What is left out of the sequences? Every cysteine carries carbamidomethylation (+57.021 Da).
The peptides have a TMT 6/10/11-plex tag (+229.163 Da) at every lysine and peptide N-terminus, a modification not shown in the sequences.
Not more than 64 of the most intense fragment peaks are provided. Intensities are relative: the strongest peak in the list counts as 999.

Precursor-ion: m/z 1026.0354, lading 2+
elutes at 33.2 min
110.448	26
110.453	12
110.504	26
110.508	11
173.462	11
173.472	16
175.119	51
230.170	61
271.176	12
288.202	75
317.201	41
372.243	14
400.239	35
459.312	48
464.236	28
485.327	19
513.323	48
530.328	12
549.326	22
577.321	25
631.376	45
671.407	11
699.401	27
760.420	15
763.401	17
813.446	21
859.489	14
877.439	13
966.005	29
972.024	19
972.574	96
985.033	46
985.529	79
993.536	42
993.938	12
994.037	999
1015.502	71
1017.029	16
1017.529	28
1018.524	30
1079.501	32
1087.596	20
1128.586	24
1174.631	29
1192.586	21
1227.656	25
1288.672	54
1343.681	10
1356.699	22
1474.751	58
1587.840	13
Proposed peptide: SM[+15.9949]IWNSDLVETLELR - 99%
Mods: oxidation on M2; Calculated monoisotopic mass: 2050.0608 Da; Error: -2.2 ppm; Intensity explained: 82%; From protein: Succinate dehydrogenase [ubiquinone] flavoprotein subunit, mitochondrial (CTHT_0057970, G0SCP6); Order not fixed by the main ion series: L12-E13
Peaks accounted for:
* 175.119 = y1
* 230.170 = whole tag
* 271.176 = y2-NH3
* 288.202 = y2
* 317.201 = b1
* 400.239 = b2-CH4SO
* 464.236 = b2
* 513.323 = b3-CH4SO
* 530.328 = y4
* 549.326 = a3
* 577.321 = b3
* 631.376 = y5
* 699.401 = b4-CH4SO
* 760.420 = y6
* 763.401 = b4
* 813.446 = b5-CH4SO
* 859.489 = y7
* 877.439 = b5
* 972.574 = y8
* 994.037 = p-CH4SO 2+
* 1015.502 = b7-CH4SO
* 1017.029 = p-H2O 2+
* 1017.529 = p-NH3 2+
* 1079.501 = b7
* 1087.596 = y9
* 1128.586 = b8-CH4SO
* 1174.631 = y10
* 1192.586 = b8
* 1227.656 = b9-CH4SO
* 1288.672 = y11
* 1356.699 = b10-CH4SO
* 1474.751 = y12
* 1587.840 = y13

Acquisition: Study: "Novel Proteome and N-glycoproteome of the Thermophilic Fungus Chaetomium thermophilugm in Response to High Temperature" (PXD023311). Sample: Thermochaetoides thermophila. Digestion protease: trypsin. Run on Q Exactive Plus, fragmented with HCD.